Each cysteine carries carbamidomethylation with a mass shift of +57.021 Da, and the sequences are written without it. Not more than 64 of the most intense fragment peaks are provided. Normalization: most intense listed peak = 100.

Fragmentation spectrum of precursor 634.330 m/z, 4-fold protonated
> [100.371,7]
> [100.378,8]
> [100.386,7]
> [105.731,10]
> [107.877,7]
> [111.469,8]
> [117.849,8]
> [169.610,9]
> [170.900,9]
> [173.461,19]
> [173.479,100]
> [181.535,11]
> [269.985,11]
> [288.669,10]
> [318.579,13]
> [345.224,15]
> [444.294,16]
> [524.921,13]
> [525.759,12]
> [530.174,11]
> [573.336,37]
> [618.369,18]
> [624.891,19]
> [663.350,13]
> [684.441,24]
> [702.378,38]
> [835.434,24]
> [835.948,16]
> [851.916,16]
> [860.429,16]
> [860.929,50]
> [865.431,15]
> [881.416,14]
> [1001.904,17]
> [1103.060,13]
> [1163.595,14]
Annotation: 702.378 is y6, 573.336 is y5, 835.434 is y15^2, 444.294 is y4, 851.916 is b15-17^2, 860.429 is b15^2, 345.224 is y3, 865.431 is b7, 1163.595 is b10, 525.759 is b9^2
Match: HNHTLYVGQIKPTDDIEEVVAR (confidence 0.90)
PTMs: none
Explained intensity: 31%
Cleavages seen: 8 of 21
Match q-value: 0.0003
Protein: RNA-binding protein Cwf2 (cwf2, B6K822)
Location: 170-191
Organism: Schizosaccharomyces japonicus
Neutral mass: 2533.291 Da

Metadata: The biological material was derived from Schizosaccharomyces japonicus. The study asks which proteins stably or transiently associate with the nuclear poly(A)-binding protein Pab2 in fission yeast Schizosaccharomyces japonicus, as part of work on Pab2's role in centromeric heterochromatin. Biotinylated proteins from a strain expressing Pab2-TurboID were compared with those from the untagged parental strain. Cells lysed in RIPA buffer; biotinylated proteins captured on streptavidin beads, trypsin-digested, desalted on SOLAµ plates; label-free nanoLC-MS/MS (Easy-nLC 1200, 60-min C18 gradient) on Orbitrap Fusion; MaxQuant search. Digestion: trypsin. Measured on Orbitrap Fusion (HCD).